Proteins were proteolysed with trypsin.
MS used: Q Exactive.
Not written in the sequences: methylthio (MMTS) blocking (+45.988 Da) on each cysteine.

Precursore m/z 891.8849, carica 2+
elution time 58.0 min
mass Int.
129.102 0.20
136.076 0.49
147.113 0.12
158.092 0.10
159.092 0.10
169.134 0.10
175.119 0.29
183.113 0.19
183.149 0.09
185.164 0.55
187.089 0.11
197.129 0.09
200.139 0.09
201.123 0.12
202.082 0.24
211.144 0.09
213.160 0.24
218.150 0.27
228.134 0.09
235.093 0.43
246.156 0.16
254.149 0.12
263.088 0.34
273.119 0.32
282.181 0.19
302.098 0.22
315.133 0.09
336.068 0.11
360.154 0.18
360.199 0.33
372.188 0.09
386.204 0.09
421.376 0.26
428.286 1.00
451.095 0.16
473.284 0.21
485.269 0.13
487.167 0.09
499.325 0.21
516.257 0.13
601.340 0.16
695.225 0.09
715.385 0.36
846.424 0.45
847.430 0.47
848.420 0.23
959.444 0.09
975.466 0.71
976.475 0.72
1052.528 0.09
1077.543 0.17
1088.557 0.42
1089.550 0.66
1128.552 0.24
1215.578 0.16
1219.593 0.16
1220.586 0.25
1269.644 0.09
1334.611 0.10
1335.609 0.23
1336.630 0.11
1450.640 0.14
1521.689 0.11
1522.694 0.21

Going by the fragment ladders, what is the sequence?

Neutral mass 1781.755 Da (precursor m/z 891.8849, 2+).

The y series is read from the C-terminus and starts from water plus a proton (19.018):
y1 175.119: +156.101 = R
y2 246.156: +71.037 = A
y3 360.199: +114.043 = N
y4 473.284: +113.085 = L/I
y5 601.340: +128.056 = Q
y6 715.385: +114.045 = N
y7 846.424: +131.039 = M
y8 975.466: +129.042 = E
y9 1088.557: +113.091 = L/I
y10 1219.593: +131.036 = M
y11 1334.611: +115.018 = D
Final y -> MH+: 448.15 = a gap (residues unknown)

b-ion ladder, read starting at the N-terminus, from a single proton (1.007):
b2 263.088: +262.081 = tentatively C(+45.99) + L/I, or D + F, or D + M(+15.99), or M + M, order unknown
b? 695.225: +432.137 = a gap (residues unknown)

Joining the ladders at b 263.088 and y 1334.611: 186.07 = tentatively W, or A + D, or E + G, order unknown

Putting the steps together: [262.081][186.07]DMLEMNQLNAR. This is not a full sequence. I and L are not distinguished.

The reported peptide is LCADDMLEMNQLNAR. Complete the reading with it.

LC(+45.99) weighs 262.081, for the gap of 262.081.
AD weighs 186.064, for the gap of 186.07.
Whole peptide: calculated 1781.757 Da, measured 1781.755.

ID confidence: secure, 99%
Explained peaks: 175.12: y1 +R, 246.16: y2 +A, 360.20: y3 +N, 473.28: y4 +L, 601.34: y5 +Q, 715.39: y6 +N, 846.42: y7 +M, 975.47: y8 +E, 1088.56: y9 +L, 1219.59: y10 +M, 1334.61: y11 +D, 263.09: b2 +LC, 695.23: b6, 158.09: y1-NH3, 235.09: a2, 302.10: int. ADD, 336.07: int. CAD, 451.10: int. CADD, 847.43: y7 iso1, 976.48: y8 iso1